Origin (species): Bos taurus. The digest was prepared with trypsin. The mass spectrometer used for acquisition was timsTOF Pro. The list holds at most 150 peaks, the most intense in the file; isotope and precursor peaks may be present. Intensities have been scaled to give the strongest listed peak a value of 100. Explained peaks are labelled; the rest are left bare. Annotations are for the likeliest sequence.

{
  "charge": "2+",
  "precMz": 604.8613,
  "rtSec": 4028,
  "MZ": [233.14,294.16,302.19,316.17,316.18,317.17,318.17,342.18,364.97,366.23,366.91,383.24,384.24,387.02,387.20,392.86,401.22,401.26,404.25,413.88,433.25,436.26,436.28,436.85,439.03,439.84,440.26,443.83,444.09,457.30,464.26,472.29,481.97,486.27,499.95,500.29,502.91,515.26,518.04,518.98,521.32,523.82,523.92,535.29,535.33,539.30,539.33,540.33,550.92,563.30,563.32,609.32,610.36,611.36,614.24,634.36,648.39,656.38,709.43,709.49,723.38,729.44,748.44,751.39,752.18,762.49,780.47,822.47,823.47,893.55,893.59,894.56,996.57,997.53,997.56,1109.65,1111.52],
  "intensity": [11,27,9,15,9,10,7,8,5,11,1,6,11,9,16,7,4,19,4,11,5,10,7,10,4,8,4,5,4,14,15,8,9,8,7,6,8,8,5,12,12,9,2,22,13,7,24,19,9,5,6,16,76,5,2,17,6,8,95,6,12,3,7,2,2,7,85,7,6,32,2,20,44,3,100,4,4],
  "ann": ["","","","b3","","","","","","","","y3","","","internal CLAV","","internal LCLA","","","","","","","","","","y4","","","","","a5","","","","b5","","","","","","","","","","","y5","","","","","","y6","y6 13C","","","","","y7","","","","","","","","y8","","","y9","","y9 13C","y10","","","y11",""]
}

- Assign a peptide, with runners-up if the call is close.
  VLCLAVAVGHVK
Match confidence: confident

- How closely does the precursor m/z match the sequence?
  -2.5 ppm, based on a calculated m/z of 604.8628.

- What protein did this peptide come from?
  Large ribosomal subunit protein uL1 (RPL10A, Q5E9E6), residues 162 to 173; the same sequence is also encoded elsewhere (other genes: 3).

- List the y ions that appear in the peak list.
  y3, y4, y5, y6, y7, y8, y9, y10 and y11.

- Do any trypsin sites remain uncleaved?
  Missed sites: 0.